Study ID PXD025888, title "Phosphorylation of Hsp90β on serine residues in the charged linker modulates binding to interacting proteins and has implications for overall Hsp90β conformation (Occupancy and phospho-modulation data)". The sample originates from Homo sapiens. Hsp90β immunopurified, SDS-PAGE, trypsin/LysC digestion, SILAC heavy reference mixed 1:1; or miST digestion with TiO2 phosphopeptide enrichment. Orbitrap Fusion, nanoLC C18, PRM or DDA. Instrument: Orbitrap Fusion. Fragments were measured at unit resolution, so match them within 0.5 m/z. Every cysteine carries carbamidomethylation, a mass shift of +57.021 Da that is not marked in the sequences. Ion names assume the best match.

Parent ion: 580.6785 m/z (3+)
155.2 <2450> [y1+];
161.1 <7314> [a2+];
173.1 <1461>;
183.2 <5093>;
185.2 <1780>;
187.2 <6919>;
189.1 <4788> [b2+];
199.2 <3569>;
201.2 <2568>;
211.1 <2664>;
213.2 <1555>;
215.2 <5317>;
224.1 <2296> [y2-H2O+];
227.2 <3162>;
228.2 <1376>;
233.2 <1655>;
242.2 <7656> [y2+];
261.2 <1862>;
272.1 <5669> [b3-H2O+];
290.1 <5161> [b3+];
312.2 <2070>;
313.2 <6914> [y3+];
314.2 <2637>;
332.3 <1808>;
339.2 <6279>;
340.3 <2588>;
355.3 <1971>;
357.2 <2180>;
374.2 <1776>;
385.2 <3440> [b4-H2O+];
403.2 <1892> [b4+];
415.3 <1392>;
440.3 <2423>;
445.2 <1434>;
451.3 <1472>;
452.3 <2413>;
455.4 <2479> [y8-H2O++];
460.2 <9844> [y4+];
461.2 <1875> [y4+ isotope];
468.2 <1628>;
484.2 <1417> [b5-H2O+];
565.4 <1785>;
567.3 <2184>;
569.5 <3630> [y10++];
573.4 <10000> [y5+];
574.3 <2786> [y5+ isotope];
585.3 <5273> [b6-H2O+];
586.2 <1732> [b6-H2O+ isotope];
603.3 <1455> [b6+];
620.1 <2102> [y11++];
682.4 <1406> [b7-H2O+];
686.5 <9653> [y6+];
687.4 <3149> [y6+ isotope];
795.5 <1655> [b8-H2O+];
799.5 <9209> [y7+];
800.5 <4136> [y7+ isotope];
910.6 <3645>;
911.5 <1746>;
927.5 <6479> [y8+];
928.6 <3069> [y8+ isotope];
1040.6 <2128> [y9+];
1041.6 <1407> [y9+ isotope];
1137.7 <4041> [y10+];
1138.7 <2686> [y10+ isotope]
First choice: GMTLVTPLQLLLFASK(+8), confident
PTMs: a heavy SILAC label on K16; Molecular formula: C75[13C]6H138N16[15N]2O21S; Calculated mass: 1739.0147 Da; Precursor mass error: -0.6 ppm; Explained intensity: 63%; Protein match: ATP-dependent RNA helicase A (DHX9, Q08211); Neutral mass: 1739.014 Da; Order not fixed by the main ion series: G1-M2